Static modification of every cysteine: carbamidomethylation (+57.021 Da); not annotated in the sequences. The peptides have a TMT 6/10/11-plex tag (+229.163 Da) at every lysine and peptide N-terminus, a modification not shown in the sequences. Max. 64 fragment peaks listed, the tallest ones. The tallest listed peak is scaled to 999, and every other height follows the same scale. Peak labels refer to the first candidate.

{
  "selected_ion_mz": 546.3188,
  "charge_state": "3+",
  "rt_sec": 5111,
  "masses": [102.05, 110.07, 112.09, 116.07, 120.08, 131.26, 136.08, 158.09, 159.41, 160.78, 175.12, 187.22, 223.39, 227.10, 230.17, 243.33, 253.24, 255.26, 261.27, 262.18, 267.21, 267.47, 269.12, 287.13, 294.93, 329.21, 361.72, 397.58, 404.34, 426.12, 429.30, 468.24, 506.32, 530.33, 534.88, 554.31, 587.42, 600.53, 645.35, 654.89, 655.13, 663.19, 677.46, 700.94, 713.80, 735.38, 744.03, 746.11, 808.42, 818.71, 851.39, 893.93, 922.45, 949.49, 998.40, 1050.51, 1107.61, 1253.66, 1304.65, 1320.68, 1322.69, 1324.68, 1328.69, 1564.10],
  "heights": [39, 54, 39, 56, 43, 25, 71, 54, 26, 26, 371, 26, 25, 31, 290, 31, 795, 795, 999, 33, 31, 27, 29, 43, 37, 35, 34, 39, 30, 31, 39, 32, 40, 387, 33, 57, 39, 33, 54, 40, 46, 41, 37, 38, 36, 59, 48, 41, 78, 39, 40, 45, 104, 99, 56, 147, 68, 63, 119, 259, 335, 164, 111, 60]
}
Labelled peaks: 175.12 y1, 530.33 y4, 645.35 y5, 808.42 y6, 922.45 y7, 1050.51 y8, 587.42 b1, 1107.61 b5, 554.31 b5++, 158.09 y1-NH3, 287.13 y2-NH3, 102.05 E immonium, 112.09 R-NH3 immonium, 136.08 Y immonium, 230.17 intact tag
Candidate: KQNYDLLER
Confidence: 99%
Runners-up: none close
Calculated monoisotopic mass: 1635.9350 Da
Precursor mass error: -0.3 ppm
Matched intensity: 26%
Species: Mytilus galloprovincialis
Stretches of unproven order: L6-E8

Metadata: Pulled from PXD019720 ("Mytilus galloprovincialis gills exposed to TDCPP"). The sample was taken from Mytilus galloprovincialis. Sample details: run type: fraction series; material: gills; mixed conditions: control, solvent control (acetone) and TDCPP 10 µg/L at 7 and 28 days; extract: high pH reversed-phase peptide fraction; fraction: fraction 5. Proteolytic enzyme: trypsin. The instrument was LTQ Orbitrap Elite.